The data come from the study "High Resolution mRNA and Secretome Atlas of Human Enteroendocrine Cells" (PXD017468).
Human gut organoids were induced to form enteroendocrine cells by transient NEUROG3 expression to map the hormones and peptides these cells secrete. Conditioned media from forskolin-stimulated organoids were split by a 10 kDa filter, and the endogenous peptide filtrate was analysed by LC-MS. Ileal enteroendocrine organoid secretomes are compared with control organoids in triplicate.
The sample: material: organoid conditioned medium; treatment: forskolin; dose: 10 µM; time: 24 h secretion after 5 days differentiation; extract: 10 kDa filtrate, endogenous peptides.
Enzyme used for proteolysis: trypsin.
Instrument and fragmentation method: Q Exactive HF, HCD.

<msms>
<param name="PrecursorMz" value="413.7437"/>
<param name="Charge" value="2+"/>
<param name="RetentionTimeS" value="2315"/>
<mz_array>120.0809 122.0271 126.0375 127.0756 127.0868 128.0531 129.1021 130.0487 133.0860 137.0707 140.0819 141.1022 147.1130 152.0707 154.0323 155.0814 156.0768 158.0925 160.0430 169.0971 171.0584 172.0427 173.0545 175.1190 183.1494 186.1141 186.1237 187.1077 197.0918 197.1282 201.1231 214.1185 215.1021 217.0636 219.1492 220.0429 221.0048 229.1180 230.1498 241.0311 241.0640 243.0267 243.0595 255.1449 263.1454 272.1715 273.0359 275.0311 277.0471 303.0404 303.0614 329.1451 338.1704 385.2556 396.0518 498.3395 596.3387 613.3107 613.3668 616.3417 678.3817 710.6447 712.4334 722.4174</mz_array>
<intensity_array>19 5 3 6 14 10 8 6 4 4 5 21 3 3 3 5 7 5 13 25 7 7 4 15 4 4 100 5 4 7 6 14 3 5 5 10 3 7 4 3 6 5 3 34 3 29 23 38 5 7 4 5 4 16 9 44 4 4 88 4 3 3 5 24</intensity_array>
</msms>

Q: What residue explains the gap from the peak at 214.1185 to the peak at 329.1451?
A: A residue mass of 115.0269, that of aspartate (D), matches the observed gap of 115.0266.

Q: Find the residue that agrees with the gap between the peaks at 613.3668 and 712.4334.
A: The spacing comes out at 99.0666. That corresponds to valine (V), residue mass 99.0684.

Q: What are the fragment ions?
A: 186.1237 (a2), 613.3668 (y5), 498.3395 (y4), 255.1449 (y2-NH3), 272.1715 (y2), 385.2556 (y3), 175.1190 (y1), 214.1185 (b2), 229.1180 (DL internal), 201.1231 (DL-CO internal), 329.1451 (b3), 158.0925 (y1-NH3), 187.1077 (VD-CO internal), 712.4334 (y6), 197.0918 (b2-NH3), 596.3387 (y5-NH3), 215.1021 (VD internal)

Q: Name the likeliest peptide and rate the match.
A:
1. NVDLLPR, 99%